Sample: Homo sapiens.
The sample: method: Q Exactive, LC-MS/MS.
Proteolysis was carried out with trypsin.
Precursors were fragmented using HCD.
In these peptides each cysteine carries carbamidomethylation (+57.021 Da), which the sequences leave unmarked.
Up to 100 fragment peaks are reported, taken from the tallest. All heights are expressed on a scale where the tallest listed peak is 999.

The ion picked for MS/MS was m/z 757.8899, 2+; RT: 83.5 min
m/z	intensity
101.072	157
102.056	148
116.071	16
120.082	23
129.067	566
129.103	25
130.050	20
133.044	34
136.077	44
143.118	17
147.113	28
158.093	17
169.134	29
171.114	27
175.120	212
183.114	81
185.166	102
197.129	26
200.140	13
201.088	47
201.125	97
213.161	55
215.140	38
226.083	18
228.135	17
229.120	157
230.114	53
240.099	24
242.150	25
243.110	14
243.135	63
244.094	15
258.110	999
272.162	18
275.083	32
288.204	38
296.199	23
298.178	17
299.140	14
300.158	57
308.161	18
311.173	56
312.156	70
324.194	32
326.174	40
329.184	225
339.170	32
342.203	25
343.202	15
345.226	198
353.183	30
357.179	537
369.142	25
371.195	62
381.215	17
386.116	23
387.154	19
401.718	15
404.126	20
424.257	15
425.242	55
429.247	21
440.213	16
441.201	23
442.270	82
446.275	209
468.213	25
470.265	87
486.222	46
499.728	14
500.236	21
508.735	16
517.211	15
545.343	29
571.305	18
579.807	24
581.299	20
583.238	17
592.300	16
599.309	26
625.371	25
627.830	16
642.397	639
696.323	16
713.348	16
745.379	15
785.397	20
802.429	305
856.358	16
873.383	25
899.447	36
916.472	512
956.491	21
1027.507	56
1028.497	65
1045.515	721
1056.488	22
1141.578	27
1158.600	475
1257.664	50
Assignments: 175.120 is y1 +R; 288.204 is y2 +I; 345.226 is y3 +G; 446.275 is y4 +T; 545.343 is y5 +V; 642.397 is y6 +P; 802.429 is y7 +C; 401.718 is y7(2+); 916.472 is y8 +N; 1045.515 is y9 +E; 1158.600 is y10 +I; 579.807 is y10(2+); 1257.664 is y11 +V; 129.067 is b2 +GA; 258.110 is b3 +Q[Deamidated]; 357.179 is b4 +V; 470.265 is b5 +I; 599.309 is b6 +E; 713.348 is b7 +N; 873.383 is b8 +C; 158.093 is y1-NH3; 429.247 is y4-NH3; 625.371 is y6-NH3; 785.397 is y7-NH3; 899.447 is y8-NH3; 1027.507 is y9-H2O; 1028.497 is y9-NH3; 1141.578 is y10-NH3; 240.099 is b3-H2O; 339.170 is b4-H2O; 581.299 is b6-H2O; 696.323 is b7-NH3; 856.358 is b8-NH3; 101.072 is a2; 230.114 is a3; 329.184 is a4; 442.270 is a5; 143.118 is internal-GI-CO; 169.134 is internal-PV-CO; 171.114 is internal-GI; 183.114 is internal-VT-H2O; 185.166 is internal-VI-CO; 197.129 is internal-PV; 201.088 is internal-AQ[Deamidated]; 201.125 is internal-VT; 213.161 is internal-VI; 215.140 is internal-IE-CO; 226.083 is internal-EN-H2O; 229.120 is internal-Q[Deamidated]V; 243.135 is internal-IE; 244.094 is internal-EN; 272.162 is internal-TGI; 275.083 is internal-NC; 298.178 is internal-PVT; 300.158 is internal-AQ[Deamidated]V; 342.203 is internal-Q[Deamidated]VI; 386.116 is internal-ENC-H2O; 404.126 is internal-ENC; 517.211 is internal-IENC; 102.056 is immonium E; 133.044 is immonium C(cam)
Candidates, best first: {"GAQ[Deamidated]VIENCPVTGIR": 0.99}
Modified residues: deamidation on Q3
Formula: C63H107N19O22S
Calculated monoisotopic mass: 1513.7559 Da
Precursor mass error: +6.2 ppm
Share of listed intensity explained: 89%
Backbone bonds with an ion: 12 of 13
From protein: Sarcosine dehydrogenase, mitochondrial (SARDH, Q9UL12)
Residues: 228-241
Taxon: Homo sapiens
Neutral mass: 1513.765 Da
Residues the ladder does not order: G1-A2